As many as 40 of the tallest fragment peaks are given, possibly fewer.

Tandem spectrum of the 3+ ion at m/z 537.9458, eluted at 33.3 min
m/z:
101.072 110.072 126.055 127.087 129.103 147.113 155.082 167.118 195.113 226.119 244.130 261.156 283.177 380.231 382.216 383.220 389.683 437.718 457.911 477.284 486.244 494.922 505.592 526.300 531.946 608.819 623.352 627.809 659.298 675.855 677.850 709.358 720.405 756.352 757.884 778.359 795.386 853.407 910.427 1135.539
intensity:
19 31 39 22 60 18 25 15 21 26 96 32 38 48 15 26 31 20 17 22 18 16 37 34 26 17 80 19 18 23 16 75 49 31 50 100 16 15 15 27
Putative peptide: PPPGKPQGPPPQ[Deamidated]GDNK
Match probability: 0.95
PTMs: deamidation on Q12 | Chemical formula: C71H110N20O23 | Backbone bonds with an ion: 9 of 15 | Precursor neutral mass: 1610.816 Da
Peak annotations:
  244.130 y2-NH3
  709.358 y14++
  129.103 y1-H2O
  757.884 y15++
  380.231 int. PPGK
  283.177 int. PGK
  505.592 y15+++
  261.156 y2
  756.352 y7
  1135.539 y11
  477.284 b5
  195.113 b2
  101.072 imm(Q)
  147.113 y1
  659.298 y6
  910.427 y9
  167.118 a2
  853.407 y8

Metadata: The biological source of the sample is Homo sapiens. Sample details: material: stimulated saliva; extract: LysC and trypsin digest; method: nano-LC C18 reversed phase, Q Exactive HF, top12 DDA HCD. Fragmentation = HCD.